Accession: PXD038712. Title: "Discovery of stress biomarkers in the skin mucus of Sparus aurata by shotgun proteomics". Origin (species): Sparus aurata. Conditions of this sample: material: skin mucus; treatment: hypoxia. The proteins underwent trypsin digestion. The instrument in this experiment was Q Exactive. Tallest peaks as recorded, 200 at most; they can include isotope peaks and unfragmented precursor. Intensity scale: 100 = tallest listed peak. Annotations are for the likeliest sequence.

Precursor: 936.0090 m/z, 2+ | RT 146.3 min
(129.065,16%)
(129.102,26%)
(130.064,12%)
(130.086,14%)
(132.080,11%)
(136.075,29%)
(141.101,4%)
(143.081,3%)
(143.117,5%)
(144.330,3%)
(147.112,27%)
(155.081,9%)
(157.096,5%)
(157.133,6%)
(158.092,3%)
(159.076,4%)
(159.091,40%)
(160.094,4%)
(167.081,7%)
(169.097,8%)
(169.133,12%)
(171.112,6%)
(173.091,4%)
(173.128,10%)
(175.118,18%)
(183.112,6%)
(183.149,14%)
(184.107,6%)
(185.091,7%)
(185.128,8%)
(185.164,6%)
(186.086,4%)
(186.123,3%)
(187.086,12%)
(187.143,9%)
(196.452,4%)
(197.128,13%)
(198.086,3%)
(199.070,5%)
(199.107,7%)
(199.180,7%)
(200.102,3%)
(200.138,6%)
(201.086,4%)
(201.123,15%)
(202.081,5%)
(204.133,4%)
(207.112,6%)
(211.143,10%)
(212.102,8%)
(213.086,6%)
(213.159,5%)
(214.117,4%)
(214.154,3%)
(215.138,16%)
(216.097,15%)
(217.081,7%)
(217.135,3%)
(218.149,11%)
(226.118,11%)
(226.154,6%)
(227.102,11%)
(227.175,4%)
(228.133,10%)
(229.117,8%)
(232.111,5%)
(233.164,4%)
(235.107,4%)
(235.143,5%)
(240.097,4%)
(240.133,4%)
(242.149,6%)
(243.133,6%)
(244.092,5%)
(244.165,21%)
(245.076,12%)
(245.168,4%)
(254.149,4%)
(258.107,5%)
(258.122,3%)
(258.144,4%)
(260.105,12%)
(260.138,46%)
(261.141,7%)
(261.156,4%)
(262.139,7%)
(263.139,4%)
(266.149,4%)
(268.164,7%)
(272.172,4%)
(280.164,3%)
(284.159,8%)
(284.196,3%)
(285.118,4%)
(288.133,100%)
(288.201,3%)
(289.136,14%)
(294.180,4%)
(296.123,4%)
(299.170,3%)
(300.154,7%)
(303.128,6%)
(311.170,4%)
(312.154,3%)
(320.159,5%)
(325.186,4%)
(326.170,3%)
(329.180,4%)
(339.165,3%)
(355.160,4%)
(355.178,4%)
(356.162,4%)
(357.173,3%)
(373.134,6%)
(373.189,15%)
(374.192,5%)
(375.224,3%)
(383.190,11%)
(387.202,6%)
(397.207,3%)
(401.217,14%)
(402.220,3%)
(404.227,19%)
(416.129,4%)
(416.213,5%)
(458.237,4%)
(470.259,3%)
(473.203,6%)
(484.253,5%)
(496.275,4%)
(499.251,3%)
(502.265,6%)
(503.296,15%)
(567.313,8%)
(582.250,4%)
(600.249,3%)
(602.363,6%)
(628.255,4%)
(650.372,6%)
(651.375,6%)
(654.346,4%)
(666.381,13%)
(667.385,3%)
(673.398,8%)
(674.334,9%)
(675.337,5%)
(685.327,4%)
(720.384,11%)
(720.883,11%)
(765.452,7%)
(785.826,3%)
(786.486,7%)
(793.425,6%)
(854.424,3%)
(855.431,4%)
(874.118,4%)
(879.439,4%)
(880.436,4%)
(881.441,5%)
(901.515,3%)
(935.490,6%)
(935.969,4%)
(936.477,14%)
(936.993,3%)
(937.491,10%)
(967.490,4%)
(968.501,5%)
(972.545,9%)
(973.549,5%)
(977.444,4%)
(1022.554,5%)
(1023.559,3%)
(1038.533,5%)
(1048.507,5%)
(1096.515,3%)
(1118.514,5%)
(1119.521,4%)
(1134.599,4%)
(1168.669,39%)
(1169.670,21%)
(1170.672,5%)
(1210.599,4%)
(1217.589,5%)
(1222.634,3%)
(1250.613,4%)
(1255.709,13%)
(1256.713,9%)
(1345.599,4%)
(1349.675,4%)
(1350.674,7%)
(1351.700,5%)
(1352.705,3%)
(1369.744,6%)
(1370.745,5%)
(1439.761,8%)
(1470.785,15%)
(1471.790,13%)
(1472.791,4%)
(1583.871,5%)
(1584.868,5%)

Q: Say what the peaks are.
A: [(129.102, "y1-H2O"), (130.086, "y1-NH3"), (147.112, "y1"), (159.091, "imm W"), (160.094, "imm W 13C"), (200.138, "y2-H2O"), (201.123, "y2-NH3"), (218.149, "y2"), (260.138, "a2"), (261.141, "a2 13C"), (266.149, "int. SPV-H2O"), (268.164, "int. PVA"), (284.159, "int. SPV"), (284.196, "int. IAV"), (285.118, "int. TNS-H2O"), (288.133, "b2"), (289.136, "b2 13C"), (300.154, "int. ADI"), (303.128, "int. TNS"), (311.170, "int. ITN-H2O"), (329.180, "int. ITN"), (383.190, "int. PVAD"), (387.202, "y3-NH3"), (401.217, "b3"), (402.220, "b3 13C"), (404.227, "y3"), (416.213, "int. ITNS"), (484.253, "b4-H2O"), (496.275, "int. PVADI"), (502.265, "b4"), (503.296, "y4"), (567.313, "int. PVADIA"), (602.363, "y5"), (673.398, "y6"), (685.327, "b6-H2O"), (786.486, "y7"), (881.441, "b8-H2O"), (901.515, "y8"), (972.545, "y9"), (973.549, "y9 13C"), (1168.669, "y11"), (1169.670, "y11 13C"), (1170.672, "y11 13C2"), (1255.709, "y12"), (1256.713, "y12 13C"), (1369.744, "y13"), (1370.745, "y13 13C"), (1470.785, "y14"), (1471.790, "y14 13C"), (1472.791, "y14 13C2"), (1583.871, "y15"), (1584.868, "y15 13C")]

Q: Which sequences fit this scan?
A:
1) TWITNSPVADIAVVWAK (confident)

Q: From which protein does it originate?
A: Glutaryl-CoA dehydrogenase, mitochondrial (GCDH, A0A671XQ71), residues 230 to 246.